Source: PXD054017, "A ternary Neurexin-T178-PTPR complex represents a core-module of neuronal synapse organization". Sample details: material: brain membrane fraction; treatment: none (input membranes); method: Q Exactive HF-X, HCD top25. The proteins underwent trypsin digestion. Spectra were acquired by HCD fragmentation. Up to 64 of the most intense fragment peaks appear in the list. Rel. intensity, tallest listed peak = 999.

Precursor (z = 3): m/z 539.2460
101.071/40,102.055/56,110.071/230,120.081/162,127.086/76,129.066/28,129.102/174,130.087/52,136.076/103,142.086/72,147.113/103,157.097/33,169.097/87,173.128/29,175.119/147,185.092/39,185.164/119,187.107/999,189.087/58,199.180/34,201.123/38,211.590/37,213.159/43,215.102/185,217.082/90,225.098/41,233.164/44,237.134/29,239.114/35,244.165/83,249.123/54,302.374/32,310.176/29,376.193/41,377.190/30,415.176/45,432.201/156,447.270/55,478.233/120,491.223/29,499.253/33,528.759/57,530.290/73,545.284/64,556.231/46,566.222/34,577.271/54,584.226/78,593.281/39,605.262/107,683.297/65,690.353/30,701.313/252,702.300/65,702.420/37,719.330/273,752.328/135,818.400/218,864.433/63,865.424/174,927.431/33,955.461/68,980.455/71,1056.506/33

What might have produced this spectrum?
DVSEETHVC[Propionamide]LPC[Carbamidomethyl]R [90%]

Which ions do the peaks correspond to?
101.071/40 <?>,102.055/56 <immonium E>,110.071/230 <immonium H>,120.081/162 <?>,127.086/76 <?>,129.066/28 <?>,129.102/174 <?>,130.087/52 <?>,136.076/103 <?>,142.086/72 <?>,147.113/103 <?>,157.097/33 <?>,169.097/87 <?>,173.128/29 <?>,175.119/147 <y1>,185.092/39 <?>,185.164/119 <?>,187.107/999 <a2>,189.087/58 <internal SE-CO>,199.180/34 <?>,201.123/38 <?>,211.590/37 <?>,213.159/43 <?>,215.102/185 <b2>,217.082/90 <internal SE>,225.098/41 <?>,233.164/44 <?>,237.134/29 <internal HV>,239.114/35 <internal TH>,244.165/83 <?>,249.123/54 <?>,302.374/32 <?>,310.176/29 <?>,376.193/41 <?>,377.190/30 <?>,415.176/45 <y3-NH3>,432.201/156 <y3>,447.270/55 <?>,478.233/120 <y7++>,491.223/29 <?>,499.253/33 <?>,528.759/57 <y8++>,530.290/73 <?>,545.284/64 <y4>,556.231/46 <?>,566.222/34 <?>,577.271/54 <?>,584.226/78 <?>,593.281/39 <y9++>,605.262/107 <?>,683.297/65 <?>,690.353/30 <?>,701.313/252 <y11++>,702.300/65 <y5-NH3>,702.420/37 <?>,719.330/273 <y5>,752.328/135 <?>,818.400/218 <y6>,864.433/63 <?>,865.424/174 <?>,927.431/33 <?>,955.461/68 <y7>,980.455/71 <?>,1056.506/33 <y8>

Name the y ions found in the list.
y1, y3, y4, y5, y6, y7, y8, y9 and y11.

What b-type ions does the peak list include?
b2.

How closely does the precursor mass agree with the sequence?
Expected m/z 539.2450; deviation +1.9 ppm.